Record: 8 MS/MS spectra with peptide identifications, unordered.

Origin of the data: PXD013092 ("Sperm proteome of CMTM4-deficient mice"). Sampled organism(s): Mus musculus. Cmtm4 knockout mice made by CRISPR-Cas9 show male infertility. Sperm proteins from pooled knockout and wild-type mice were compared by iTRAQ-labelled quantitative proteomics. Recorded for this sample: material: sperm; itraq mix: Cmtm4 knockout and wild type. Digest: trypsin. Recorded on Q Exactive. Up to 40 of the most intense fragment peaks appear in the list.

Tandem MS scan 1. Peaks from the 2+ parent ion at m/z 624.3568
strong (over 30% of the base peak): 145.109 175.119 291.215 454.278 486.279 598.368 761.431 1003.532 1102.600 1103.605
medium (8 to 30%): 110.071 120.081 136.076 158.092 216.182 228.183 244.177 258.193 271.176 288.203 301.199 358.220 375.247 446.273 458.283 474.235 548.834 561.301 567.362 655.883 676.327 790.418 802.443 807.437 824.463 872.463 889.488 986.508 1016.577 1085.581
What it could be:
1. (+144.10)-VNQPASFAIR selected as M+1 | 99%
Elemental formula: C53[13C]3H91N16[15N]O15; Protein: Filamin-B (Flnb, Q80X90); Location: 2302-2311; Protein's organism: Mus musculus; Order not fixed by the main ion series: P4-A8
Fragment annotation: 145.11 -> tag ion; 761.43 -> y7; 1003.53 -> y9; 175.12 -> y1; 486.28 -> b3; 244.18 -> b1; 288.20 -> y2; 358.22 -> b2; 458.28 -> a3; 216.18 -> a1; 889.49 -> y8; 474.24 -> int(PASFA); 271.18 -> y2-NH3; 120.08 -> imm F; 986.51 -> y9-NH3; 872.46 -> y8-NH3; 158.09 -> y1-NH3

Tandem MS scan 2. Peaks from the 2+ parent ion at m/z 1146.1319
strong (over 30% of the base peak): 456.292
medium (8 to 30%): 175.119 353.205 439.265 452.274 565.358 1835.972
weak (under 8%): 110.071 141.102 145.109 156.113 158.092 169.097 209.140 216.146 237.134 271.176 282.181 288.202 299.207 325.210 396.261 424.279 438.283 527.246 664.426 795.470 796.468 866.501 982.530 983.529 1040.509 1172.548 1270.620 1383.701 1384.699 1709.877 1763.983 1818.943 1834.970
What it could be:
1. (+144.10)-AHVIVMAATNRPNSIDPALR selected as M+1 | 90%
2. (+144.10)-AHVIVMAATN(+0.98)RPNSIDPALR | 5%
The extra dalton could be deamidation or an isotope peak.
Elemental formula: C96[13C]3H168N31[15N]O28S; Protein: Transitional endoplasmic reticulum ATPase (Vcp, Q01853); Location: 339-358; Protein's organism: Mus musculus; Order not fixed by the main ion series: A8-R11, P12-D16, P17-A18
Fragment annotation for the first candidate: 456.29 -> y4; 175.12 -> y1; 452.27 -> b3; 353.21 -> b2; 565.36 -> b4; 1835.97 -> b16 iso1; 439.27 -> y4-NH3; 664.43 -> b5; 169.10 -> int(PA); 271.18 -> y2-NH3; 424.28 -> a3; 282.18 -> int(PAL); 158.09 -> y1-NH3; 325.21 -> a2; 110.07 -> imm H; 796.47 -> b6 iso1; 795.47 -> b6; 1834.97 -> b16; 983.53 -> y9 iso1; 209.14 -> int(HV-CO); 866.50 -> b7; 288.20 -> y2; 438.28 -> y4-H2O; 237.13 -> int(HV); 141.10 -> int(PA-CO); 216.15 -> b1; 527.25 -> int(PNSID); 982.53 -> y9; 145.11 -> tag ion

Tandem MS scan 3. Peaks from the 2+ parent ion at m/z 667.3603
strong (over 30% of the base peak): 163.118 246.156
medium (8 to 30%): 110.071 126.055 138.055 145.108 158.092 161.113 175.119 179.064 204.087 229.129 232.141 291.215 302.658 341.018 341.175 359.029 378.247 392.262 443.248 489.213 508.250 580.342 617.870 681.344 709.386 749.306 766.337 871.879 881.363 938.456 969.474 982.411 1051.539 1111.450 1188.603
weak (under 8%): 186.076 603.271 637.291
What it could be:
1. (+144.10)-HLNDETTSK(+144.10) selected as M+1 | 90%
Elemental formula: C50[13C]6H93N15[15N]2O20; Protein: CYFIP-related Rac1 interactor B (Cyrib, Q921M7); Location: 309-317; Protein's organism: Mus musculus; Order not fixed by the main ion series: N3-D4
Fragment annotation: 291.22 -> y1; 110.07 -> imm H; 145.11 -> tag ion; 709.39 -> y5; 378.25 -> y2; 938.46 -> y7; 580.34 -> y4; 1051.54 -> y8

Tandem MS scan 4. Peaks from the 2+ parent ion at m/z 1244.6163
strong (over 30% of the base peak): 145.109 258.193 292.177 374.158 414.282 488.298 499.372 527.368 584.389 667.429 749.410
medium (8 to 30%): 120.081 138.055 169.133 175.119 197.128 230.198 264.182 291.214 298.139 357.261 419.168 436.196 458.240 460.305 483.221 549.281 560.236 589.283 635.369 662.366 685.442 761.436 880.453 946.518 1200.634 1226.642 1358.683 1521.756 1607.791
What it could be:
1. (+144.10)-FPVFNMSYNPAENAVLLC(+57.02)TR selected as M+1 | 95%
Elemental formula: C109[13C]3H171N28[15N]O31S2; Protein: Coatomer subunit alpha (Copa, Q8CIE6); Location: 363-382; Protein's organism: Mus musculus; Order not fixed by the main ion series: P2-V3, S7-E12, N13-A14, C18-T19
Fragment annotation: 145.11 -> tag ion; 292.18 -> b1; 488.30 -> b3; 749.41 -> b5; 175.12 -> y1; 458.24 -> int(PVFN); 460.31 -> a3; 946.52 -> y8; 264.18 -> a1; 483.22 -> int(PAENA); 662.37 -> y5; 635.37 -> b4; 589.28 -> int(PVFNM); 436.20 -> y3; 880.45 -> b6; 120.08 -> imm F; 549.28 -> y4; 1607.79 -> y14; 761.44 -> y6; 419.17 -> y3-NH3; 298.14 -> int(PAE)

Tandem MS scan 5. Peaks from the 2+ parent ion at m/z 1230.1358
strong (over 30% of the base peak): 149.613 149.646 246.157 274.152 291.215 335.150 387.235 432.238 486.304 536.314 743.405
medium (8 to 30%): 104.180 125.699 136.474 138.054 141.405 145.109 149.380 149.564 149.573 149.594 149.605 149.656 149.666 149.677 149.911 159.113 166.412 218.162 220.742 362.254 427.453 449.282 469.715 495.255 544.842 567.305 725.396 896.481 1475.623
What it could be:
1. (+144.10)-ELVSSTVSGAQEMVSSSVSSAK(+144.10) selected as M+1 | 90%
Elemental formula: C96[13C]6H176N26[15N]2O39S; Protein: Perilipin-3 (Plin3, Q9DBG5); Location: 123-144; Protein's organism: Mus musculus; Order not fixed by the main ion series: S4-V14, S15-V18
Fragment annotation: 387.24 -> b2; 291.22 -> y1; 743.41 -> b6-H2O; 246.16 -> a1; 274.15 -> b1; 486.30 -> b3; 536.31 -> y4; 145.11 -> tag ion; 896.48 -> y8; 449.28 -> y3; 362.25 -> y2

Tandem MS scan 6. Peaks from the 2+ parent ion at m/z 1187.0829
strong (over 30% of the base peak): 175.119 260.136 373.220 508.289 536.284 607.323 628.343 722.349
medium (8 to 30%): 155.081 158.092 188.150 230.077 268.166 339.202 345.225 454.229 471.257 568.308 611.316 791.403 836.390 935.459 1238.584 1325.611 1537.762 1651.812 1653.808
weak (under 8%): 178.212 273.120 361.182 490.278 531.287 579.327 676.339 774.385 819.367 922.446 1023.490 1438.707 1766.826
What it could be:
1. (+144.10)-DLYAN(+0.98)NVLSGGTTMYPGIADR | 99%
Elemental formula: C100[13C]3H161N26[15N]O35S; Order not fixed by the main ion series: G10-T12, G17-I18, A19-D20
Fragment annotation: 260.14 -> b1; 373.22 -> b2; 536.28 -> b3; 508.29 -> a3; 175.12 -> y1; 607.32 -> b4; 628.34 -> y6; 722.35 -> b5; 836.39 -> b6; 345.23 -> a2; 1325.61 -> y13; 454.23 -> int(PGIAD); 611.32 -> y6-NH3; 791.40 -> y7; 1238.58 -> y12; 1651.81 -> y16; 935.46 -> b7; 268.17 -> int(PGI); 155.08 -> int(PG); 339.20 -> int(PGIA); 230.08 -> int(N(+0.98)N); 158.09 -> y1-NH3; 1537.76 -> y15; 1438.71 -> y14; 819.37 -> b6-NH3; 531.29 -> y5; 273.12 -> y2-NH3; 1023.49 -> y9; 774.39 -> y7-NH3; 922.45 -> y8; 1766.83 -> y17; 579.33 -> a4; 361.18 -> y3

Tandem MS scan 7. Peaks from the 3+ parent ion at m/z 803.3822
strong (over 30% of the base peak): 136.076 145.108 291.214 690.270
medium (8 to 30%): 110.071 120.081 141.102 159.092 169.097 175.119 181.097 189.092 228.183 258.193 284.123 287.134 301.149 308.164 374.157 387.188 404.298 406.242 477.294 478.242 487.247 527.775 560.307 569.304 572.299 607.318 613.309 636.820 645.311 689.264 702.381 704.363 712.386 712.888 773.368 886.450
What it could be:
1. (+144.10)-AYHEQLSVAEITNAC(+57.02)FEPAN | 90%
Elemental formula: C102[13C]3H158N27[15N]O35S; Order not fixed by the main ion series: A1-E4, V8-A9, I11-E17, P18-N20
Fragment annotation: 145.11 -> tag ion; 136.08 -> imm Y; 120.08 -> imm F; 478.24 -> b7-H2O^2; 301.15 -> y3; 572.30 -> b9^2; 527.78 -> b8-H2O^2; 387.19 -> b5^2; 773.37 -> b5; 487.25 -> b7^2; 636.82 -> b10^2; 110.07 -> imm H; 284.12 -> y3-NH3; 886.45 -> b6; 645.31 -> b4; 287.13 -> int(TNA)

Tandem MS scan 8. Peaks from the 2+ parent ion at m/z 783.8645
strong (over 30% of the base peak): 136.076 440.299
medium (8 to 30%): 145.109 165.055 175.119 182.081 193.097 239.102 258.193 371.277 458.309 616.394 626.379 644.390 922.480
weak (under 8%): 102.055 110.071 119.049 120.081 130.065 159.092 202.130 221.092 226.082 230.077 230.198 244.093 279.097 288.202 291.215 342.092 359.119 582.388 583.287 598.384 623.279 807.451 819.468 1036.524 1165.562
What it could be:
1. (+144.10)-LISWYDNEYGY | 99%
Elemental formula: C72[13C]3H99N14[15N]O22; Order not fixed by the main ion series: none
Fragment annotation: 136.08 -> imm Y; 440.30 -> b3-H2O; 458.31 -> b3; 182.08 -> y1; 258.19 -> b1; 371.28 -> b2; 922.48 -> b6; 626.38 -> b4-H2O; 239.10 -> y2; 616.39 -> a4; 145.11 -> tag ion; 644.39 -> b4; 1036.52 -> b7; 807.45 -> b5; 221.09 -> y2-H2O; 226.08 -> int(NE-H2O); 1165.56 -> b8; 230.20 -> a1; 102.06 -> imm E; 244.09 -> int(NE); 159.09 -> imm W; 230.08 -> int(DN); 279.10 -> int(YD); 359.12 -> int(DNE)